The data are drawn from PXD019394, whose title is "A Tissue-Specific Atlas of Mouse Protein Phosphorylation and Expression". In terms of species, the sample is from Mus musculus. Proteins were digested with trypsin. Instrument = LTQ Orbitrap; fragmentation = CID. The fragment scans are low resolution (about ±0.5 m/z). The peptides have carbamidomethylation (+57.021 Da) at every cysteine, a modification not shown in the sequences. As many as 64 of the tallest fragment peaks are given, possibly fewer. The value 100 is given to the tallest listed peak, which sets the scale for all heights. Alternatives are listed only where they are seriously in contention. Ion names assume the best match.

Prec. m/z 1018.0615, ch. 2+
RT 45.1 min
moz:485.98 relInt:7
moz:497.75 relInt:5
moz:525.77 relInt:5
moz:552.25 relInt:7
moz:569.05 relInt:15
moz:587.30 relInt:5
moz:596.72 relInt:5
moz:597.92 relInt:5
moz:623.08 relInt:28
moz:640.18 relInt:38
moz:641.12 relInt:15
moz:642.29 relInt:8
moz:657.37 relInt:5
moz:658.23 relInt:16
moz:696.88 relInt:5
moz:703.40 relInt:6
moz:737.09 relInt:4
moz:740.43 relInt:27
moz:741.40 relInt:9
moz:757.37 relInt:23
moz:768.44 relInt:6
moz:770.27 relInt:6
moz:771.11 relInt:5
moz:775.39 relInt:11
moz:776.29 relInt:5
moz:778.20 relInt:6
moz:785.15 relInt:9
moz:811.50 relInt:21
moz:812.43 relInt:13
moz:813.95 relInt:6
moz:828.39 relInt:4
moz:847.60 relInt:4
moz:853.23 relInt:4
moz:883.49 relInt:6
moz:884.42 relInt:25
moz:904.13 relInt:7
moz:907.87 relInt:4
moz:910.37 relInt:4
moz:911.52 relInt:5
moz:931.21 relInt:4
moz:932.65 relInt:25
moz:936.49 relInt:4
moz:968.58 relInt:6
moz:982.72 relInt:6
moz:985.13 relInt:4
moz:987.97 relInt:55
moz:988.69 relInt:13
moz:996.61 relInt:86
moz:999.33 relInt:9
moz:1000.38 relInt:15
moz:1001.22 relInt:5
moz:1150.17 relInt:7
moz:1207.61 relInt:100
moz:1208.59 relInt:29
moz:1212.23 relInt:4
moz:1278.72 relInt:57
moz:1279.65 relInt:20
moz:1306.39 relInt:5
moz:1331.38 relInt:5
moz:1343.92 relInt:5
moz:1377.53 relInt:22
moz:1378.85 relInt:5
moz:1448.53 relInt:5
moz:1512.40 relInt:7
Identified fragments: b(5)-H2O 569.05, b(5) 587.30, b(6)-H2O or y(13)(2+) 640.18, b(6) 658.23, y(7) 740.43, y(7) 13C 741.40, b(7) 757.37, y(16)(2+) 775.39, y(8) 811.50, y(8) 13C 812.43, b(8) 828.39, y(18)(2+) 904.13, y(19)(2+) 932.65, y(12) 1207.61, y(12) 13C 1208.59, y(13) 1278.72, y(13) 13C 1279.65
Call: (carb)-QGQETAVAPSLVAPALSKPK
Confidence: 90%
Close rivals: nothing close
Elemental formula: C89H151N25O29; Error: -1.2 ppm; Intensity explained: 47%; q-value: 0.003; Protein match: Microtubule-associated protein RP/EB family member 1 (Mapre1, Q61166); Observed mass: 2034.108 Da